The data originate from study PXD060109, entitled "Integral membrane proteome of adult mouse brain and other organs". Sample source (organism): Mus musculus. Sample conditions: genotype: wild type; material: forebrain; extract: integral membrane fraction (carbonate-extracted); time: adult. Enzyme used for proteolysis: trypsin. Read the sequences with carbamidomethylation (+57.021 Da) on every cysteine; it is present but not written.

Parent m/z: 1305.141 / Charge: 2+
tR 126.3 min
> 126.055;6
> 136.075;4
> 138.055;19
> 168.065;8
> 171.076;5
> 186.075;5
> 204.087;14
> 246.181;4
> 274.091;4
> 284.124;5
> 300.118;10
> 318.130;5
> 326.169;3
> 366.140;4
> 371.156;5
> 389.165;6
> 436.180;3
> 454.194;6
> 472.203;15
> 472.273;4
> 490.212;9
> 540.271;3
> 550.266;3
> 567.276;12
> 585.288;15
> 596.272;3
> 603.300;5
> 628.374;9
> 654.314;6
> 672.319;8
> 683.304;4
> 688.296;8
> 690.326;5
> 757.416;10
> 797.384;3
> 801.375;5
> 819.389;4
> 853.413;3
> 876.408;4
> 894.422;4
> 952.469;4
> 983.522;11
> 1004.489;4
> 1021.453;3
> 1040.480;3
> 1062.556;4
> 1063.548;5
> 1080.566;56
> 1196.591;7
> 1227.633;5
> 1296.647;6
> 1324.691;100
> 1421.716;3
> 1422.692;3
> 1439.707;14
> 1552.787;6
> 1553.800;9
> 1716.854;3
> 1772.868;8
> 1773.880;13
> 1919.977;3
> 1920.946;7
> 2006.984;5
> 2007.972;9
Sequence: STEATLSFGYLDPFPPEERPEVK
Reliability: near certain, 99%
Also possible: none in contention
Modified residues: none
Calculated monoisotopic mass: 2608.2697 Da
Bond coverage: 17 of 22
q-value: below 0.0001
Annotated peaks:
ion	m/z
Imm-Y	136.075
b2-H2O	171.076
y2	246.181
b3-H2O	300.118
b3	318.130
internal LDP	326.169
b4-H2O	371.156
b4	389.165
b5-H2O	472.203
y4	472.273
b5	490.212
b6-H2O	585.288
b6	603.300
y5	628.374
b7-H2O	672.319
b7	690.326
y6	757.416
b8-H2O	819.389
b9-H2O	876.408
b9	894.422
y8	983.522
y9-H2O	1062.556
y9-NH3	1063.548
y9	1080.566
y10	1227.633
parent-NH3²⁺	1296.647
y11	1324.691
y12-H2O	1421.716
y12-NH3	1422.692
y12	1439.707
y13	1552.787
y13 isotope	1553.800
y15	1772.868
y15 isotope	1773.880
y16	1919.977
y17	2006.984
y17 isotope	2007.972